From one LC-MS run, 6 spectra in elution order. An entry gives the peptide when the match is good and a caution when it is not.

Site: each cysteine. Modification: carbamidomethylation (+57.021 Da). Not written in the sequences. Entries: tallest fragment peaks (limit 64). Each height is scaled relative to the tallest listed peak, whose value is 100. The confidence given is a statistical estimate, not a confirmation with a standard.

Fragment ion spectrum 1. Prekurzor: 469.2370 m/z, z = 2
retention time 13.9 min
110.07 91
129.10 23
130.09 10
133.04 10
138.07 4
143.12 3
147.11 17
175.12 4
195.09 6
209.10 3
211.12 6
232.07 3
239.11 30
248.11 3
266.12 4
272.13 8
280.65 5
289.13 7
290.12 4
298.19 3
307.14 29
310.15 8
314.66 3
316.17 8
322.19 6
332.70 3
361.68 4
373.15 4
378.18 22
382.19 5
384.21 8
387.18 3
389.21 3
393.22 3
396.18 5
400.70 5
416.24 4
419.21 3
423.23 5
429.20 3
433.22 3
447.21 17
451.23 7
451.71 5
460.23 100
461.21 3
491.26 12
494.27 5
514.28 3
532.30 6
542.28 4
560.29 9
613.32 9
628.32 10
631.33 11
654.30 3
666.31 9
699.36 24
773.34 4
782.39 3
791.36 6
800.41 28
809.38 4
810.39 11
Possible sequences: {"HTAHIACK": 0.99}
Neutral mass: 936.459 Da | Stretches of unproven order: none
Peak identities:
* 110.07 = H immonium
* 129.10 = y1-H2O
* 130.09 = y1-NH3
* 133.04 = C(cam) immonium
* 147.11 = y1
* 209.10 = AH internal
* 211.12 = a2
* 232.07 = AC internal
* 239.11 = b2
* 280.65 = b5++
* 289.13 = y2-H2O
* 290.12 = y2-NH3
* 307.14 = y2
* 310.15 = b3
* 314.66 = y5++
* 316.17 = b6++
* 322.19 = AHI internal
* 378.18 = y3
* 387.18 = b7-H2O++
* 393.22 = AHIA internal
* 396.18 = b7++
* 400.70 = y7++
* 423.23 = TAHI internal
* 429.20 = b4-H2O
* 447.21 = b4
* 460.23 = prec-H2O++
* 491.26 = y4
* 532.30 = a5
* 542.28 = b5-H2O
* 560.29 = b5
* 613.32 = b6-H2O
* 628.32 = y5
* 631.33 = b6
* 699.36 = y6
* 773.34 = b7-H2O
* 782.39 = y7-H2O
* 791.36 = b7
* 800.41 = y7

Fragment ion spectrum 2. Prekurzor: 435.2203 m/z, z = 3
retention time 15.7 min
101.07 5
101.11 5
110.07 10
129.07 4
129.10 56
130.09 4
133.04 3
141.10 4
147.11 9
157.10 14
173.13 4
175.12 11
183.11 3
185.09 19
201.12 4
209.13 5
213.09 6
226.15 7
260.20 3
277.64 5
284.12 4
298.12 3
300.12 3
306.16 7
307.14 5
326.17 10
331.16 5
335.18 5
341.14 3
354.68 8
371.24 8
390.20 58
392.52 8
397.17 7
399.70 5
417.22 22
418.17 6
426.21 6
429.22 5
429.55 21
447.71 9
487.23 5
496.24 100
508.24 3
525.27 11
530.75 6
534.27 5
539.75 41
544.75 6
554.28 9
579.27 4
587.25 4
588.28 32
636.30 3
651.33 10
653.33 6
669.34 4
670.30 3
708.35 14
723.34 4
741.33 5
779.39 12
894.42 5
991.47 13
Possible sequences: {"KPSPDAGPHGQGR": 0.99}
Protein: Reticulocalbin-3 (RCN3, Q96D15) | Protein positions: 21-33 | Neutral mass: 1302.639 Da | Stretches of unproven order: H9-G12
Peak identities:
* 101.07 = Q immonium
* 101.11 = a1
* 110.07 = H immonium
* 129.07 = AG internal
* 157.10 = b3++
* 175.12 = y1
* 185.09 = PS internal
* 209.13 = b2-NH3
* 213.09 = PD internal
* 226.15 = b2
* 277.64 = y5++
* 284.12 = PDA internal
* 300.12 = SPD internal
* 326.17 = y6++
* 331.16 = y10+++
* 341.14 = PDAG internal
* 354.68 = y7++
* 390.20 = y8++
* 392.52 = y12+++
* 397.17 = PSPD internal
* 429.22 = prec-H2O+++
* 429.55 = prec-NH3+++
* 447.71 = y9++
* 487.23 = y10-H2O++
* 496.24 = y10++
* 508.24 = b5-NH3
* 525.27 = b5
* 530.75 = y11-H2O++
* 539.75 = y11++
* 554.28 = y5
* 579.27 = b6-NH3
* 588.28 = y12++
* 636.30 = b7-NH3
* 651.33 = y6
* 653.33 = b7
* 708.35 = y7
* 779.39 = y8
* 894.42 = y9
* 991.47 = y10

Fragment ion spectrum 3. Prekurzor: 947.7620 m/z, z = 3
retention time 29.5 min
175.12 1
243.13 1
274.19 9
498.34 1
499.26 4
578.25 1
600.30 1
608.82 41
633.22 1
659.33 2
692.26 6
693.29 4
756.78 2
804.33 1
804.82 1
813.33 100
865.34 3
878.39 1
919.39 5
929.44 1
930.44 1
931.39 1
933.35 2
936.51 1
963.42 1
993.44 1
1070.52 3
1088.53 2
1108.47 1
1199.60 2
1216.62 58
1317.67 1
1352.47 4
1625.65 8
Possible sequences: {"LGFSIEGPSQAKIECDDKGDGSCDVR picked at isotope +1": 0.70, "LGFSIEGPSQ(+0.98)AKIECDDKGDGSCDVR": 0.20}
The extra dalton could be deamidation or an isotope peak.
Protein: Filamin-C (FLNC, Q14315) | Protein positions: 604-629 | Neutral mass: 2840.264 Da (M+1 peak)
Peak identities, taking the likeliest candidate:
* 175.12 = y1
* 243.13 = IE internal
* 274.19 = y2
* 692.26 = y12++
* 693.29 = y6
* 756.78 = y13++
* 804.33 = y14-H2O++
* 804.82 = y14-NH3++
* 813.33 = y14++
* 865.34 = y8
* 993.44 = y9
* 1070.52 = b11-NH3
* 1108.47 = y10
* 1625.65 = y14

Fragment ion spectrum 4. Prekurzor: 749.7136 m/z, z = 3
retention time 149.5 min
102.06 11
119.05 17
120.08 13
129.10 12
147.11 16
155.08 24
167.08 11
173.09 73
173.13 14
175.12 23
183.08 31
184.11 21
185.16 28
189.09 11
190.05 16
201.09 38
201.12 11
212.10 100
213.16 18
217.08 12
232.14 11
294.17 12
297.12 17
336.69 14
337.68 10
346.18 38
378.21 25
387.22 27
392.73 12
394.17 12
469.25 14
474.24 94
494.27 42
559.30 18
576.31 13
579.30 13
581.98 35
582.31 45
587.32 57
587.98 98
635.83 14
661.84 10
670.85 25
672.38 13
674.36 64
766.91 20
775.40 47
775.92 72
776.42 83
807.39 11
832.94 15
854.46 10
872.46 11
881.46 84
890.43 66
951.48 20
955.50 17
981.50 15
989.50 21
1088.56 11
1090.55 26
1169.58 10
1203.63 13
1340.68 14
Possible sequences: {"(+42.01)-SREAPNPIHLTVDTSLQNGR": 0.90}
Protein: Eukaryotic translation initiation factor 3 subunit F (EIF3F, O00303) | Protein positions: 191-210 | Neutral mass: 2246.119 Da | Stretches of unproven order: S1-R2, E3-A4, P7-I8
Peak identities:
* 102.06 = a1
* 173.09 = EA-CO internal
* 173.13 = TV-CO internal
* 175.12 = y1
* 183.08 = EA-H2O internal
* 184.11 = PN-CO internal
* 189.09 = TS internal
* 201.09 = EA internal
* 201.12 = TV internal
* 212.10 = PN internal
* 217.08 = DT internal
* 232.14 = y2
* 294.17 = y5++
* 337.68 = y6++
* 346.18 = y3
* 474.24 = y4
* 559.30 = PNPIH internal
* 579.30 = b10++
* 587.32 = y5
* 661.84 = y12-H2O++
* 670.85 = y12++
* 672.38 = PNPIHL internal
* 674.36 = y6
* 766.91 = y14-H2O++
* 775.40 = y7
* 775.92 = y14++
* 776.42 = y14++ isotope
* 832.94 = y15++
* 872.46 = y16-H2O++
* 881.46 = y16++
* 890.43 = y8
* 981.50 = y18++
* 989.50 = y9
* 1090.55 = y10
* 1203.63 = y11
* 1340.68 = y12

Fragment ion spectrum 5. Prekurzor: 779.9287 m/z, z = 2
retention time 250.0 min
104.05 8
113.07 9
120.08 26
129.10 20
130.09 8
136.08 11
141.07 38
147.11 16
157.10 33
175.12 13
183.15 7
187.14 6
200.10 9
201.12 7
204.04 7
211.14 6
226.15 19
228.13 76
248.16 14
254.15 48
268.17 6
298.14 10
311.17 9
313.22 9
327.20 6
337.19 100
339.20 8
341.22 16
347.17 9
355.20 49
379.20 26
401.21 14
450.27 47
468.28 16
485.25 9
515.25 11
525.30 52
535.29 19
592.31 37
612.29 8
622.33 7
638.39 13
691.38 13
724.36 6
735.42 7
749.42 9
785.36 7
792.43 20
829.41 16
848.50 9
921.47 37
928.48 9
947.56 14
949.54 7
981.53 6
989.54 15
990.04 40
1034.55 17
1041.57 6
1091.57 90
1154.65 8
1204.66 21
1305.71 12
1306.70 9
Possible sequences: {"(+43.01)-PLTLGIETVGGVMTK": 0.99}
Protein: Endoplasmic reticulum chaperone BiP (HSPA5, P11021) | Protein positions: 421-435 | Neutral mass: 1557.843 Da | Stretches of unproven order: G11-V12
Peak identities:
* 104.05 = M immonium
* 113.07 = a1
* 129.10 = y1-H2O
* 130.09 = y1-NH3
* 141.07 = b1
* 147.11 = y1
* 157.10 = VG internal
* 201.12 = TV internal
* 226.15 = a2
* 248.16 = y2
* 254.15 = b2
* 327.20 = a3
* 337.19 = b3-H2O
* 355.20 = b3
* 379.20 = y3
* 450.27 = b4-H2O
* 468.28 = b4
* 525.30 = b5
* 535.29 = y5
* 592.31 = y6
* 638.39 = b6
* 691.38 = y7
* 749.42 = b7-H2O
* 792.43 = y8
* 921.47 = y9
* 949.54 = b9-H2O
* 1034.55 = y10
* 1091.57 = y11
* 1204.66 = y12
* 1305.71 = y13

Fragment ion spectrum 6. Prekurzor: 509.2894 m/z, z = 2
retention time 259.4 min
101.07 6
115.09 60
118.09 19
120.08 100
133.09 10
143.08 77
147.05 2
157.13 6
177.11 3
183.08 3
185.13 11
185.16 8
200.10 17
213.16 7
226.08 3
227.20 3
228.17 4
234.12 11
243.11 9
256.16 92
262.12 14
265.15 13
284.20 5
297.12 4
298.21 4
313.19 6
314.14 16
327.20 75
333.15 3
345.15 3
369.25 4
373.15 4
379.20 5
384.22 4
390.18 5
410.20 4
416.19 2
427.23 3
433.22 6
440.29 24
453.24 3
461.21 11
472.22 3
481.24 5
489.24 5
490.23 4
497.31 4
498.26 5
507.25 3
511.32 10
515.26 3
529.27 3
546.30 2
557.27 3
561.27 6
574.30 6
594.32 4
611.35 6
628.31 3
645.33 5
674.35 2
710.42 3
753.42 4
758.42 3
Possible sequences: {"(+43.01)-VLAIAQNFV": 0.99}
Protein: Large ribosomal subunit protein uL14m (MRPL14, Q6P1L8) | Protein positions: 137-145 | Neutral mass: 1016.564 Da | Stretches of unproven order: none
Peak identities:
* 101.07 = Q immonium
* 115.09 = a1
* 118.09 = y1
* 120.08 = F immonium
* 143.08 = b1
* 157.13 = LA-CO internal
* 185.13 = LA internal
* 200.10 = AQ internal
* 228.17 = a2
* 234.12 = NF-CO internal
* 243.11 = QN internal
* 256.16 = b2
* 262.12 = NF internal
* 265.15 = y2
* 298.21 = LAI internal
* 313.19 = IAQ internal
* 314.14 = AQN internal
* 327.20 = b3
* 369.25 = LAIA internal
* 379.20 = y3
* 384.22 = AIAQ internal
* 390.18 = QNF internal
* 427.23 = IAQN internal
* 440.29 = b4
* 461.21 = AQNF internal
* 489.24 = y4-H2O
* 490.23 = y4-NH3
* 507.25 = y4
* 511.32 = b5
* 561.27 = y5-NH3
* 674.35 = y6-NH3
* 753.42 = b7

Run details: The material is from Homo sapiens. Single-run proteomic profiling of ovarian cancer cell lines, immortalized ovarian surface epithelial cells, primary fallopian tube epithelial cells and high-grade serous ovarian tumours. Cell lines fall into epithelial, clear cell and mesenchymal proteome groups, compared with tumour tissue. The sample: material: cell line; strain: 59M. Fragmented using HCD.